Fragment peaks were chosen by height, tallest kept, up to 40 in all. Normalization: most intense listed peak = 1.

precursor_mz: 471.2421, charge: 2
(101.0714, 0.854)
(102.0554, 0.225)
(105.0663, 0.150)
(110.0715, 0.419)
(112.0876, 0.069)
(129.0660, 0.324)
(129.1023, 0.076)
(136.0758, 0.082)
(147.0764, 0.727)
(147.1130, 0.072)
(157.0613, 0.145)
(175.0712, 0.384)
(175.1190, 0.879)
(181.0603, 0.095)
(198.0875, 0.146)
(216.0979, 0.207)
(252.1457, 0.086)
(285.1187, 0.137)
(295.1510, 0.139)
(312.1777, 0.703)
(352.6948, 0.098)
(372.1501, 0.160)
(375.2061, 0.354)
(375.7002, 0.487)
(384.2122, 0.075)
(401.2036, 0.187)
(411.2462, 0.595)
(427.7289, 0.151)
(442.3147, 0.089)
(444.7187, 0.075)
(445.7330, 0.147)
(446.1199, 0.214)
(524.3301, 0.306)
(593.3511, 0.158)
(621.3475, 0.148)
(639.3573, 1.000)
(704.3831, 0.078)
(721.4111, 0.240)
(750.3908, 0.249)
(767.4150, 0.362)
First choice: unidentified
Observed mass: 940.470 Da

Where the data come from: The sample was sourced from Oryza sativa. Recorded for this sample: strain: Zhonghua 11 (japonica); material: seedlings; extract: anti-FLAG immunoprecipitation, in-gel trypsin digest. For these measurements the instrument was LTQ Orbitrap Velos.